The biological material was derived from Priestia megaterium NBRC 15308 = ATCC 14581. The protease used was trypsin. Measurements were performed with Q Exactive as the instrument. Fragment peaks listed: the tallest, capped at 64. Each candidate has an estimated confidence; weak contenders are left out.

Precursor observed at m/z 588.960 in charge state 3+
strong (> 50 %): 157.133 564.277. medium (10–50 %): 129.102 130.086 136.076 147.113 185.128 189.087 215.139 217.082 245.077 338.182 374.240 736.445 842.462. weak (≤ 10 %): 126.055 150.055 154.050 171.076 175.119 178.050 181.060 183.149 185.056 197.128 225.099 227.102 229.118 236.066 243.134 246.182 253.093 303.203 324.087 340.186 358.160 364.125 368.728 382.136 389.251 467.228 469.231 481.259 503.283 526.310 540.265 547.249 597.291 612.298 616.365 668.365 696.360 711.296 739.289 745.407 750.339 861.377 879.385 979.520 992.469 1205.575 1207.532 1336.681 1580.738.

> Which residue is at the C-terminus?
Lysine (K).

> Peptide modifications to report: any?
No modification to report.

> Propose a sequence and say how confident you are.
AIDEIEDHPELEAGVK
Estimated confidence: high, 99%
Other possibilities: -

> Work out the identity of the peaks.
129.102 y1-H2O
130.086 y1-NH3
147.113 y1
157.133 a2
185.128 b2
215.139 internal-EI-CO
217.082 internal-DE-CO
225.099 internal-DH-CO
227.102 internal-PE
229.118 internal-ID
243.134 internal-EI
245.077 internal-DE
246.182 y2
253.093 internal-DH
303.203 y3
340.186 internal-PEL
358.160 internal-IDE
364.125 internal-EDH-H2O
374.240 y4
382.136 internal-EDH
469.231 internal-PELE
481.259 y9-H2O++
503.283 y5
540.265 internal-PELEA
597.291 internal-PELEAG
612.298 y11++
616.365 y6
745.407 y7
842.462 y8
979.520 y9
1205.575 y11-H2O
1336.681 y12
1580.738 y14

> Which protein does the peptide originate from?
Squalene/phytoene synthase family protein (BG04_787, A0A0B6AV82), residues 46 to 61.